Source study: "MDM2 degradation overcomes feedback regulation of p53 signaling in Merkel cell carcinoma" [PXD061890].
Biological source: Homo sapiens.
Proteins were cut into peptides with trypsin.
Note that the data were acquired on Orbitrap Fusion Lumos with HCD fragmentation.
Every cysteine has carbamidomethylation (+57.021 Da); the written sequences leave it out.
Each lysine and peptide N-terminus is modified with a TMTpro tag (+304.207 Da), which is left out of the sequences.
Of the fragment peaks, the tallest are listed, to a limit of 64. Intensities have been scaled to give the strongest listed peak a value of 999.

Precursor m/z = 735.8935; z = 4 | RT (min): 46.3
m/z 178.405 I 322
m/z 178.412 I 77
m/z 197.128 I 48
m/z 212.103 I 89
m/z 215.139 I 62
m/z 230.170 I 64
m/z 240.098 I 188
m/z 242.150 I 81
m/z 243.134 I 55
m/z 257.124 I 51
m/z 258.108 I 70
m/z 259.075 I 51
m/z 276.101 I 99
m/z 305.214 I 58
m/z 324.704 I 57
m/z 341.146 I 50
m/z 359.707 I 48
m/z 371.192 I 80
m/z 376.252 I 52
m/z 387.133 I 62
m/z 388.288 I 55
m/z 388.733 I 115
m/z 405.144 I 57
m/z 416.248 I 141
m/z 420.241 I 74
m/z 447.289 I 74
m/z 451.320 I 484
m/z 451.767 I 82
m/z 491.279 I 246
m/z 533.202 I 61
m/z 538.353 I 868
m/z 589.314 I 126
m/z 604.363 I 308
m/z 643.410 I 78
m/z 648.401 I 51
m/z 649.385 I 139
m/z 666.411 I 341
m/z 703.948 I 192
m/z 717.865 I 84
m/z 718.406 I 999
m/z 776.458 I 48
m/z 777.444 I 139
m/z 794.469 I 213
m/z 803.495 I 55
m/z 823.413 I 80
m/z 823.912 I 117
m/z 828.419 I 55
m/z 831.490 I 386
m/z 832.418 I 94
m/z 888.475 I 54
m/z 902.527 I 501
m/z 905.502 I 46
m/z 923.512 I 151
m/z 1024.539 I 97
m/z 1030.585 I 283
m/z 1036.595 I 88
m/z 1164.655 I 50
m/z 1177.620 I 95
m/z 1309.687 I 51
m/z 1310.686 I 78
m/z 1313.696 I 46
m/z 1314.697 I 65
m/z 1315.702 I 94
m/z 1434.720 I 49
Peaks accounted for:
451.32 → y1 +K
538.35 → y2 +S
666.41 → y3 +Q
794.47 → y4 +Q
923.51 → y5 +E
1036.60 → y6 +L
1164.66 → y7 +Q
420.24 → b1 +D
491.28 → b2 +A
604.36 → b3 +L
718.41 → b4 +N
831.49 → b5 +L
902.53 → b6 +A
1030.59 → b7 +Q
1177.62 → b8 +M(ox)
1434.72 → b10 +QE
648.40 → y3-H2O
649.39 → y3-NH3
324.70 → y3-H2O^2
776.46 → y4-H2O
777.44 → y4-NH3
388.73 → y4-H2O^2
905.50 → y5-H2O
803.50 → a5
197.13 → internal TL-H2O
215.14 → internal TL
240.10 → internal QE-H2O
242.15 → internal LQ
243.13 → internal LE
257.12 → internal QQ
258.11 → internal QE
276.10 → internal QM(ox)
371.19 → internal QLE
387.13 → internal M(ox)QE-H2O
405.14 → internal M(ox)QE
533.20 → internal QM(ox)QE
305.21 → cleaved tag
Peptide call: DALNLAQM(ox)QEQTLQLEQQSK - high
Molecular formula: C112[13C]14H212N30[15N]4O43S
Calculated mass: 2939.5519 Da
Precursor error: -2.4 ppm
Intensity explained: 74%
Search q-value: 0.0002
Precursor neutral mass: 2939.545 Da